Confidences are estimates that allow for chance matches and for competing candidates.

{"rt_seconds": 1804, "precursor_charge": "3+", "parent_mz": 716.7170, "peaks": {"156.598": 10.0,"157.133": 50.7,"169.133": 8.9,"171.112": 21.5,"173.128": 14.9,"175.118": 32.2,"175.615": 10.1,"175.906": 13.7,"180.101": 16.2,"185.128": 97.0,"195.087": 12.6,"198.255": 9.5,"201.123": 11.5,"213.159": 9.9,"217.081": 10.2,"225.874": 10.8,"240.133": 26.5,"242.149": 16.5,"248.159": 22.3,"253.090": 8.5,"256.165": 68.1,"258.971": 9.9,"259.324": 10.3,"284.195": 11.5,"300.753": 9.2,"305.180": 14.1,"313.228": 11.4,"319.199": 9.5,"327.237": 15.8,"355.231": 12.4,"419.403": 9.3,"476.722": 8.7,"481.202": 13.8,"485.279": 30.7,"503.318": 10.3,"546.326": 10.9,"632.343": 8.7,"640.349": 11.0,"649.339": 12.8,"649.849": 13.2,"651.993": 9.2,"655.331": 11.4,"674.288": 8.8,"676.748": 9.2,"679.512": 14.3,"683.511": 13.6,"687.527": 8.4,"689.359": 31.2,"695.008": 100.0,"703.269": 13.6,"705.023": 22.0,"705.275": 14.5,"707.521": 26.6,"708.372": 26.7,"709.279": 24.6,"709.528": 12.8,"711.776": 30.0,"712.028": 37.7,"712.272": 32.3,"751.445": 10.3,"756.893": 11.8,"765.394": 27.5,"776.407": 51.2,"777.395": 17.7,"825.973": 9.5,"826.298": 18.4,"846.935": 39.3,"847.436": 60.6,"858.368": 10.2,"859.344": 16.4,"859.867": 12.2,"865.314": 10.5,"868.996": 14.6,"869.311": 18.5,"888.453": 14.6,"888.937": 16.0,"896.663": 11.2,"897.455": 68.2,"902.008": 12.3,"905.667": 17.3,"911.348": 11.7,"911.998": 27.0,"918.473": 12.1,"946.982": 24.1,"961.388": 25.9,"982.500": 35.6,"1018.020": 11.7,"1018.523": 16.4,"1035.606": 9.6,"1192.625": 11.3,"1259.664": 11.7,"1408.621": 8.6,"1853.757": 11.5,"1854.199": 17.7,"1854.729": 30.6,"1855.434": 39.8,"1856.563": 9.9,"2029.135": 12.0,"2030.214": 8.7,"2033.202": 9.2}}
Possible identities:
- LAAVTYNGVDNNKNKGQLTK (99%)
Theoretical neutral mass: 2147.1335 Da
Matched intensity: 35%
Organism: Homo sapiens
Observed mass: 2147.129 Da
Marked peaks:
157.133 a2
185.128 b2
242.149 int. AAV
248.159 y2
256.165 b3
327.237 a4
355.231 b4
485.279 int. NKNK
546.326 y5
708.372 y13++
756.893 y14-NH3++
765.394 y14++
846.935 y15++
847.436 y15++ isotope
888.453 y16-H2O++
888.937 y16-NH3++
897.455 y16++
946.982 y17++
982.500 y18++
1018.020 y19++
1018.523 y19++ isotope
1259.664 y11

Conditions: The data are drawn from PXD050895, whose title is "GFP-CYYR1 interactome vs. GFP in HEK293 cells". Biological source: Homo sapiens. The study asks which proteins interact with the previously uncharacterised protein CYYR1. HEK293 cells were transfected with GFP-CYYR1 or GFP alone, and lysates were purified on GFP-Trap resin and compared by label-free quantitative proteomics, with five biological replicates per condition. Digest: trypsin. MS2 spectra: HCD, acquired on Q Exactive HF-X.